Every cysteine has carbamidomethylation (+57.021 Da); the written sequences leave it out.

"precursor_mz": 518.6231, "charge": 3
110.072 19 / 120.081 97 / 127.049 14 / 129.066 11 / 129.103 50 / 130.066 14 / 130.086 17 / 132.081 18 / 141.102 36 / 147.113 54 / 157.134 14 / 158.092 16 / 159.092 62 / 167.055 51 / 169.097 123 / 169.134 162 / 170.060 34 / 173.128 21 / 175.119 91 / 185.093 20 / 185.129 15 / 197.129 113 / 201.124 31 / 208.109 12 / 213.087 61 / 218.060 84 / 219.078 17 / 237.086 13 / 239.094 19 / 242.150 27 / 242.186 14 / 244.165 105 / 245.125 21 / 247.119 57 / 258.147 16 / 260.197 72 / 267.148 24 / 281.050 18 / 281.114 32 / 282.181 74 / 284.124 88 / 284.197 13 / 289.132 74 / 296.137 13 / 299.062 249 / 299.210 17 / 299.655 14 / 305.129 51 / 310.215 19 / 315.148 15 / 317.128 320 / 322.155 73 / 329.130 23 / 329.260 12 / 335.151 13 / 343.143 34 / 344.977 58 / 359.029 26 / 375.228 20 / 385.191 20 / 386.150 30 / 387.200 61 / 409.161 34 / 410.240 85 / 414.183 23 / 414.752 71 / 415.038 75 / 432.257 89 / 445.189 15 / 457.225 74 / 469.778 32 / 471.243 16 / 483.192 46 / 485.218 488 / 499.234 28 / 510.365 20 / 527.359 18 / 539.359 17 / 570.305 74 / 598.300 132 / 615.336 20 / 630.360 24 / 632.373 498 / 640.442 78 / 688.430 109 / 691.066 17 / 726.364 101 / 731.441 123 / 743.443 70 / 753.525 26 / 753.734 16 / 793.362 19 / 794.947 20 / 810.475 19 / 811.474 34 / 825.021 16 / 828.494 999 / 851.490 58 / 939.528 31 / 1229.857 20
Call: CGVPAIQPVLSGLSR
Probability correct: 99%
Chemical formula: C67H116N20O20S; Calculated monoisotopic mass: 1552.8395 Da; Matched intensity: 62%; Cleavages seen: 10 of 14; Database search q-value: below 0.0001; Protein: Chymotrypsinogen A (P00766); Measured neutral mass: 1552.847 Da
Annotation:
141.102,int(PA-28)
157.134,int(AI-28)
158.092,y1-17
169.097,int(PA)
169.134,int(VP-28)
173.128,int(LS-28)
175.119,y1
185.129,int(AI)
197.129,int(VP)
201.124,int(LS)
218.060,b2
242.150,int(IQ)
245.125,y2-17
258.147,int(LSG)
282.181,int(PAI)
289.132,a3
310.215,int(PVL)
317.128,b3
410.240,int(PAIQ)
414.183,b4
414.752,y8(2+)
432.257,y4
457.225,a5
469.778,y9-18(2+)
485.218,b5
570.305,a6
598.300,b6
632.373,y6
726.364,b7
731.441,y7
811.474,y8-17
828.494,y8
939.528,y9-17

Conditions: Species: Mus musculus. Recorded for this sample: strain: A20; tumor type: B cell lymphoma; extract: membrane-enriched fraction. The digesting enzyme was trypsin. Peptides were fragmented with HCD and the spectra were recorded on Q Exactive.